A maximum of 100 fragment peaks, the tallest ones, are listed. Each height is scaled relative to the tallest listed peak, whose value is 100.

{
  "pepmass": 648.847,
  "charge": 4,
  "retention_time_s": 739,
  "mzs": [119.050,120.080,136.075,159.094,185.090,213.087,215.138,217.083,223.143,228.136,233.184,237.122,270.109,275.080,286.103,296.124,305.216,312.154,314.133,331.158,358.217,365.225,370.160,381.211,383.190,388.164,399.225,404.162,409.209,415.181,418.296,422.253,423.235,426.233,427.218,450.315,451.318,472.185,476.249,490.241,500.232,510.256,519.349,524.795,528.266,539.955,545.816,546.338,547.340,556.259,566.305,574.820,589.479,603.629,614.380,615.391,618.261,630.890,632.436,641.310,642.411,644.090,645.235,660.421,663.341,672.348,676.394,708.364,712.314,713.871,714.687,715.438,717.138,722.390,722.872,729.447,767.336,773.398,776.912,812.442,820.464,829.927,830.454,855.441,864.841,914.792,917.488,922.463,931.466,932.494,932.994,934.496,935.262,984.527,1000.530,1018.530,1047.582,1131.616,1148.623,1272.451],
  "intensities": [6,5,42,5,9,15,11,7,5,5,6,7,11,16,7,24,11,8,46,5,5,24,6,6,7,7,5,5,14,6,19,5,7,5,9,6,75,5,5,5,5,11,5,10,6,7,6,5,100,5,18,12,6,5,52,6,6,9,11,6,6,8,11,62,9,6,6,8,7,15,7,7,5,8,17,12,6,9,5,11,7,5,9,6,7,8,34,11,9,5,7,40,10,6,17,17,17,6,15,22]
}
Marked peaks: imm(Y) (136.075) | PD-CO internal (185.090) | PD internal (213.087) | LT internal (215.138) | DT internal (217.083) | C[Carbamidomethyl]N internal (275.080) | TPD-H2O internal (296.124) | TPD internal (314.133) | y3^2 (358.217) | IC[Carbamidomethyl]N internal (388.164) | TPDT internal (415.181) | b1 (418.296) | NLTP internal (426.233) | LTPD internal (427.218) | y1 (451.318) | a2 (519.349) | PDTLT internal (528.266) | b2 (547.340) | y7^2 (566.305) | y2 (614.380) | b3-H2O (642.411) | b3 (660.421) | y10-H2O^2 (713.871) | y10^2 (722.872) | y11^2 (773.398) | y4-H2O (812.442) | y4 (830.454) | y5 (917.488) | b5 (934.496) | y6-H2O (1000.530) | y6 (1018.530) | b6 (1047.582) | y7 (1131.616) | b7 (1148.623)
Candidate: [TMTpro]-LEIC[Carbamidomethyl]NLTPDTLTSDTYK[TMTpro]
Reliability: 99%
Modifications: a TMTpro tag on the N-terminus, carbamidomethylation on C4 and a TMTpro tag on K17 | Theoretical neutral mass: 2591.3650 Da | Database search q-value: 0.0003 | Taxon: Homo sapiens | Neutral mass: 2591.359 Da

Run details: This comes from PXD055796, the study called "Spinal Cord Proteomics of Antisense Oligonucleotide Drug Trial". The analysed material came from Homo sapiens. Sample details: run type: fraction series; material: spinal cord tissue; extract: high-pH reversed-phase peptide fraction; fraction: 87. Proteins were digested with trypsin. Spectra were acquired by HCD fragmentation; the instrument was Orbitrap Astral.